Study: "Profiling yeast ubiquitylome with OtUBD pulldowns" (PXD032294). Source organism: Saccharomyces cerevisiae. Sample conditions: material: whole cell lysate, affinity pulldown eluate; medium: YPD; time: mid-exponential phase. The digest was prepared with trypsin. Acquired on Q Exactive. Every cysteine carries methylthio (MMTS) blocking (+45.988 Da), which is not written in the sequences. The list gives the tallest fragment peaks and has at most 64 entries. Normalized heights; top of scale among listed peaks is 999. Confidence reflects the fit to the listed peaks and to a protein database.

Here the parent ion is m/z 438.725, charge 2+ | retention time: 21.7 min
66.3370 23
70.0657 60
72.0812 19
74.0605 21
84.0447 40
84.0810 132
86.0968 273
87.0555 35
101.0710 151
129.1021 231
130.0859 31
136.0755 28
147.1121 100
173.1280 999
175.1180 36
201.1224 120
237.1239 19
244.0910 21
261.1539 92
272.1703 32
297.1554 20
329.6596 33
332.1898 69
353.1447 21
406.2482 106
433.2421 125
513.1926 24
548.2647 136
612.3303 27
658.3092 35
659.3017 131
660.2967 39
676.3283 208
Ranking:
#1 SLQDTANK, probability 0.99
Share of listed intensity explained: 87%
Protein match: Ubiquitin-binding protein CUE5 (CUE5, Q08412)
Taxon: Saccharomyces cerevisiae
Peak assignments:
66.3370 23 unassigned
70.0657 60 unassigned
72.0812 19 unassigned
74.0605 21 imm. T
84.0447 40 imm. Q-NH3
84.0810 132 imm. K-NH3
86.0968 273 imm. L/I
87.0555 35 imm. N
101.0710 151 imm. Q
129.1021 231 y1-H2O
130.0859 31 y1-NH3
136.0755 28 unassigned
147.1121 100 y1
173.1280 999 a2
175.1180 36 unassigned
201.1224 120 b2
237.1239 19 unassigned
244.0910 21 int(QD)
261.1539 92 y2
272.1703 32 unassigned
297.1554 20 unassigned
329.6596 33 y6-H2O²⁺
332.1898 69 y3
353.1447 21 unassigned
406.2482 106 unassigned
433.2421 125 y4
513.1926 24 unassigned
548.2647 136 y5
612.3303 27 unassigned
658.3092 35 y6-H2O
659.3017 131 y6-NH3
660.2967 39 unassigned
676.3283 208 y6